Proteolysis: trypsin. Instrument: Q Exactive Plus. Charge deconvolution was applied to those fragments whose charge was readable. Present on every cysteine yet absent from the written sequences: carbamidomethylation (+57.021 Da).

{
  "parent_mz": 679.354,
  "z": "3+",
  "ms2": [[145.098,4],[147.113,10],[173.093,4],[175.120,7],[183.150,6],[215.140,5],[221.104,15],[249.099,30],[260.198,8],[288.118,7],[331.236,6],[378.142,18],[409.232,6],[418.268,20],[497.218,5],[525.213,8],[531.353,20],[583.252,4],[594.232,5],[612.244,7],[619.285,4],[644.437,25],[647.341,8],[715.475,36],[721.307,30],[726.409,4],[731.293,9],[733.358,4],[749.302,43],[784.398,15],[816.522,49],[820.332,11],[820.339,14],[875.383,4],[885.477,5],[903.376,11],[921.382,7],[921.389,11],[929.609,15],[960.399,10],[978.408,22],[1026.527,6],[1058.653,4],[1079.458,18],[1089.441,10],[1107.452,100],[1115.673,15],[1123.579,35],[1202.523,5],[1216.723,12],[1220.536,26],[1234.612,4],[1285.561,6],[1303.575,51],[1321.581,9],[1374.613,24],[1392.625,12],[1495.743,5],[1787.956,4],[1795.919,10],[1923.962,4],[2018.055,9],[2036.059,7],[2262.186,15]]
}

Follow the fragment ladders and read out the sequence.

The 3+ precursor at m/z 679.354 corresponds to a neutral mass of 2035.040 Da.

The y series goes from the C-terminus, and its starting value is water plus a proton (19.018):
y1 147.113: +128.095 = K
y2 260.198: +113.085 = L/I
y3 331.236: +71.038 = A
y4 418.268: +87.032 = S
y5 531.353: +113.085 = L/I
y6 644.437: +113.084 = L/I
y7 715.475: +71.038 = A
y8 816.522: +101.047 = T
y9 929.609: +113.087 = L/I
y10 1058.653: +129.044 = E
y11 1115.673: +57.020 = G
y12 1216.723: +101.050 = T
y? 1787.956: +571.233 = a gap, left open
From the end of the y ladder to the whole peptide (MH+): 248.09 = a gap, perhaps M(+15.99) + T

Start at 1.007 (a proton) and follow the b series from the N-terminus:
b2 249.099: +248.092 = a gap, perhaps M(+15.99) + T
b3 378.142: +129.043 = E
b4 525.213: +147.071 = F
b5 612.244: +87.031 = S
b6 749.302: +137.058 = H
b7 820.339: +71.037 = A
b8 921.382: +101.043 = T
b9 978.408: +57.026 = G
b10 1107.452: +129.044 = E
b11 1220.536: +113.084 = L/I
b12 1321.581: +101.045 = T
b13 1392.625: +71.044 = A

Putting the steps together: [248.092 Da]EFSHATGELTALLSALK. This is not a full sequence. Mass does not tell L from I, so L stands for either.

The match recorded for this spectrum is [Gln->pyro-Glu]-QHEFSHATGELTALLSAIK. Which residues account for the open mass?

[Gln->pyro-Glu]-QH accounts for the 248.092 gap (calc. 248.091).
Peptide mass: 2035.037 Da (calculated).

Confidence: very strong
Assigned peaks: {"internal-AT-CO": 145.098, "y1": 147.113, "internal-AT": 173.093, "internal-LT": 215.140, "a2": 221.104, "b2": 249.099, "y2": 260.198, "internal-TGE": 288.118, "y3": 331.236, "b3": 378.142, "y4": 418.268, "a4": 497.218, "b4": 525.213, "y5": 531.353, "b5-H2O": 594.232, "b5": 612.244, "y6": 644.437, "y7": 715.475, "a6": 721.307, "b6-H2O": 731.293, "b6": 749.302, "y8": 816.522, "b7": 820.339, "y17-H2O^2": 885.477, "b8-H2O": 903.376, "b8": 921.382, "y9": 929.609, "b9-H2O": 960.399, "b9": 978.408, "y10": 1058.653, "a10": 1079.458, "b10-H2O": 1089.441, "b10": 1107.452, "y11": 1115.673, "b11-H2O": 1202.523, "y12": 1216.723, "b11": 1220.536, "b12-H2O": 1303.575, "b12": 1321.581, "b13-H2O": 1374.613, "b13": 1392.625, "y17": 1787.956, "parent": 2036.059}